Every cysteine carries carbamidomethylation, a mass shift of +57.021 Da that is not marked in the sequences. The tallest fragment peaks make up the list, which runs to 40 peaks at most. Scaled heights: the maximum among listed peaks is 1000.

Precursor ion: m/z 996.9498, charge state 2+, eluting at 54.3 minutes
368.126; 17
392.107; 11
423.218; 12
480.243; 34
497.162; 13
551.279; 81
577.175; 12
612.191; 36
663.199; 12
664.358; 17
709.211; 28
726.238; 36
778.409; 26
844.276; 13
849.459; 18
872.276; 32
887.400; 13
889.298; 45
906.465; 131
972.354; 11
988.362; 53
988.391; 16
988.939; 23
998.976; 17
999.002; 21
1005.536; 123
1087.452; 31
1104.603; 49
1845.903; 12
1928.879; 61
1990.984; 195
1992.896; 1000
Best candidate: YGM(ox)EDNYVVGANIAGFEK
Estimated confidence: 0.99
PTMs: oxidation on M3; Elemental formula: C88H129N21O30S; Precursor mass error: -4.2 ppm; Matched intensity: 81%; Bonds covered: 13 of 17; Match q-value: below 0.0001; Observed mass: 1991.885 Da
Peak annotations: b3+ (368.126); y3+ (423.218); y4+ (480.243); b4+ (497.162); y5+ (551.279); b5+ (612.191); y6+ (664.358); b6-NH3+ (709.211); b6+ (726.238); y7+ (778.409); y8+ (849.459); b7-NH3+ (872.276); b7+ (889.298); y9+ (906.465); b8+ (988.362); y10+ (1005.536); b9+ (1087.452); y11+ (1104.603); precursor+ (1992.896)

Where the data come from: Cleavage enzyme: trypsin.